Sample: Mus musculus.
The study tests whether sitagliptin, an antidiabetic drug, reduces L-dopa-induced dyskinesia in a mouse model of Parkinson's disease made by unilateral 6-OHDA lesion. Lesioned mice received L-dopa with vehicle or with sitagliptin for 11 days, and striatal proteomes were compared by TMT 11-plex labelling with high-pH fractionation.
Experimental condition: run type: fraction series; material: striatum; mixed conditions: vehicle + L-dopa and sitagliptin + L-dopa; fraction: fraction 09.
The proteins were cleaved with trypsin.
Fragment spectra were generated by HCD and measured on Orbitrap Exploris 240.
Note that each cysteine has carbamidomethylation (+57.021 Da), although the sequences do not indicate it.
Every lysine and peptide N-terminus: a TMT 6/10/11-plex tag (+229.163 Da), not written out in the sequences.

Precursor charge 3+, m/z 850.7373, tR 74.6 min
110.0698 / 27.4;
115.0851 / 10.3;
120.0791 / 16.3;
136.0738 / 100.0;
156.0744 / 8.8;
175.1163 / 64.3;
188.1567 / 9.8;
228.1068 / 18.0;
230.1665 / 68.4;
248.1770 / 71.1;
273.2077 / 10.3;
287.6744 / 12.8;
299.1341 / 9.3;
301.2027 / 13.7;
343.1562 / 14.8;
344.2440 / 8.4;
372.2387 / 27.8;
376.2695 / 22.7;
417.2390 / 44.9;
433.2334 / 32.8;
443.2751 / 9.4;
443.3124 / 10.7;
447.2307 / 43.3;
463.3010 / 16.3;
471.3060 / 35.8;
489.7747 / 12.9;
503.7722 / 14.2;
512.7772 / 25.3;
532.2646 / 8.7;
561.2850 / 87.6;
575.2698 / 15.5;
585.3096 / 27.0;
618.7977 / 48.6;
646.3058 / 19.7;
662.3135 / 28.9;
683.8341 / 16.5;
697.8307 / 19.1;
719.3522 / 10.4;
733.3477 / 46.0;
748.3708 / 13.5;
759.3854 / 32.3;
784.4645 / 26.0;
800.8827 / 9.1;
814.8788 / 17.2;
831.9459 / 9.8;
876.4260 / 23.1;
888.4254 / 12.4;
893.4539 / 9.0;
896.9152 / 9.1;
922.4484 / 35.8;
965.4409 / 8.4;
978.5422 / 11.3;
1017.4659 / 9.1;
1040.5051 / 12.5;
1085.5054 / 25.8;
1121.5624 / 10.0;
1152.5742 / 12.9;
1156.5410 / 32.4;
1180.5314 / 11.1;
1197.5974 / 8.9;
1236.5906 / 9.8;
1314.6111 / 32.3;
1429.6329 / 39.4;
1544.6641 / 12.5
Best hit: SREYQLN[+0.9840]DSAAYYLNDLER (almost certain)
Mods: deamidation on N7; Monoisotopic mass: 2549.2237 Da; Matched intensity: 61%; Organism: Mus musculus; Neutral mass: 2549.190 Da; Stretches of unproven order: S1-Q5, L17-E18
Peak assignments:
110.0698 / 27.4 = none;
115.0851 / 10.3 = none;
120.0791 / 16.3 = none;
136.0738 / 100.0 = Y immonium;
156.0744 / 8.8 = none;
175.1163 / 64.3 = y1;
188.1567 / 9.8 = none;
228.1068 / 18.0 = none;
230.1665 / 68.4 = intact tag;
248.1770 / 71.1 = none;
273.2077 / 10.3 = none;
287.6744 / 12.8 = none;
299.1341 / 9.3 = none;
301.2027 / 13.7 = none;
343.1562 / 14.8 = internal-LND;
344.2440 / 8.4 = none;
372.2387 / 27.8 = none;
376.2695 / 22.7 = none;
417.2390 / 44.9 = y3;
433.2334 / 32.8 = none;
443.2751 / 9.4 = none;
443.3124 / 10.7 = none;
447.2307 / 43.3 = b5²⁺;
463.3010 / 16.3 = none;
471.3060 / 35.8 = none;
489.7747 / 12.9 = none;
503.7722 / 14.2 = b6²⁺;
512.7772 / 25.3 = none;
532.2646 / 8.7 = y4;
561.2850 / 87.6 = b7²⁺;
575.2698 / 15.5 = none;
585.3096 / 27.0 = b3-NH3;
618.7977 / 48.6 = b8²⁺;
646.3058 / 19.7 = y5;
662.3135 / 28.9 = b9²⁺;
683.8341 / 16.5 = none;
697.8307 / 19.1 = b10²⁺;
719.3522 / 10.4 = none;
733.3477 / 46.0 = b11²⁺;
748.3708 / 13.5 = b4-NH3;
759.3854 / 32.3 = y6;
784.4645 / 26.0 = none;
800.8827 / 9.1 = none;
814.8788 / 17.2 = b12²⁺;
831.9459 / 9.8 = none;
876.4260 / 23.1 = b5-NH3;
888.4254 / 12.4 = none;
893.4539 / 9.0 = b5;
896.9152 / 9.1 = none;
922.4484 / 35.8 = y7;
965.4409 / 8.4 = none;
978.5422 / 11.3 = none;
1017.4659 / 9.1 = none;
1040.5051 / 12.5 = none;
1085.5054 / 25.8 = y8;
1121.5624 / 10.0 = b7;
1152.5742 / 12.9 = none;
1156.5410 / 32.4 = y9;
1180.5314 / 11.1 = none;
1197.5974 / 8.9 = none;
1236.5906 / 9.8 = b8;
1314.6111 / 32.3 = y11;
1429.6329 / 39.4 = y12;
1544.6641 / 12.5 = y13